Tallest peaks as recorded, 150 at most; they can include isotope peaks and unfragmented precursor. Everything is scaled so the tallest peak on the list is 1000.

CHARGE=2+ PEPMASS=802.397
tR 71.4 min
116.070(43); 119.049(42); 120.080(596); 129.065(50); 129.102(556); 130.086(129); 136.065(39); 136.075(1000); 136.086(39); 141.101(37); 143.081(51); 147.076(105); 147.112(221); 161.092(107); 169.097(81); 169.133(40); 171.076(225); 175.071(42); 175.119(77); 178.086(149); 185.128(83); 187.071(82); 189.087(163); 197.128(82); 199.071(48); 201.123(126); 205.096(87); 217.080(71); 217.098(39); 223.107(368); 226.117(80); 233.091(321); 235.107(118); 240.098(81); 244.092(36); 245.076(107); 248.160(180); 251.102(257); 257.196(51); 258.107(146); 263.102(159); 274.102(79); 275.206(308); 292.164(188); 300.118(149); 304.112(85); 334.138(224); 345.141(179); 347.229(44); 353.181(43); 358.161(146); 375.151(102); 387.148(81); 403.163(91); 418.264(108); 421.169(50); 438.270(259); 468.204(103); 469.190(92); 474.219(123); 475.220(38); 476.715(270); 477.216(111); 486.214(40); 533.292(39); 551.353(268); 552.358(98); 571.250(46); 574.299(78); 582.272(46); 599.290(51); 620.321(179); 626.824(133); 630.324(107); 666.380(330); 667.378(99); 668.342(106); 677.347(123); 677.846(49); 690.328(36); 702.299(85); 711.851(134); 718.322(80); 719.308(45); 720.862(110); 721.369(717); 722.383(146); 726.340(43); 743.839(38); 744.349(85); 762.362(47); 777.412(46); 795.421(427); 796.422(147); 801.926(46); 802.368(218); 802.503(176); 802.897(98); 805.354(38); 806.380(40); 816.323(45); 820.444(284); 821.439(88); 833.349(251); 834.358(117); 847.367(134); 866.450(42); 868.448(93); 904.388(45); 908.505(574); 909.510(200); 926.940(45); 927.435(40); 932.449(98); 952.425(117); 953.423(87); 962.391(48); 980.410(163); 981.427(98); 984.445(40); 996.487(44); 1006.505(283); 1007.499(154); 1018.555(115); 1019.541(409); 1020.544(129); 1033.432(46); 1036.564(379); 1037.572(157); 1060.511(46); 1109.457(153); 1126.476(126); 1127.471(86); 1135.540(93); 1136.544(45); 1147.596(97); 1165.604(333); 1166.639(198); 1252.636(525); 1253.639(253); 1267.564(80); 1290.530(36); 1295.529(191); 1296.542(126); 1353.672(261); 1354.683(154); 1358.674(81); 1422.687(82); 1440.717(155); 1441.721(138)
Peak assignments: y1 147.112; y2 275.206; y3 438.270; y4 551.353; y5 666.380; y6 795.421; y7 908.505; y8 1036.564; y9 1165.604; y10 1252.636; y10++ 626.824; y11++ 677.347; y12 1440.717; y12++ 720.862; b2 251.102; y1-H2O 129.102; y1-NH3 130.086; y2-H2O 257.196; y6-H2O 777.412; y8-H2O 1018.555; y8-NH3 1019.541; y9-H2O 1147.596; y9-H2O++ 574.299; y11-H2O++ 668.342; y12-H2O++ 711.851; b2-H2O 233.091; b3-H2O 334.138; b4-H2O 421.169; a2 223.107; internal-ST-CO 161.092; internal-ST-H2O 171.076; internal-ST 189.087; internal-SE-H2O 199.071; internal-SE 217.080; internal-EQ-H2O 240.098; internal-ED 245.076; internal-EQ 258.107; internal-YK 292.164; internal-SEQ 345.141; internal-LED 358.161; imm(Y) 136.075; y4 M+1 552.358; y5 M+1 667.378; y11++ M+1 677.846; y6 M+1 796.422; y7 M+1 909.510; y8-NH3 M+1 1020.544; y8 M+1 1037.572; y10 M+1 1253.639; y12 M+1 1441.721
Call: YSTSEQLEDLYKK
Probability: 99%
Alternative assignments: -
Molecular formula: C71H110N16O26; Bond coverage: 12 of 12; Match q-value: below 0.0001; Source protein: Eukaryotic translation initiation factor 2 subunit 1 (MEDL_47404, A0A8S3TTB9); Protein's organism: Mytilus edulis; Measured neutral mass: 1602.779 Da

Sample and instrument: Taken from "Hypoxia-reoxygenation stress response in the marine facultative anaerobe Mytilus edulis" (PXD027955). Source organism: Mytilus edulis. Sample conditions: material: digestive gland mitochondria; extract: phosphoprotein enrichment; treatment: normoxic control. Proteolysis was carried out with trypsin. What were the spectra measured on? Q Exactive.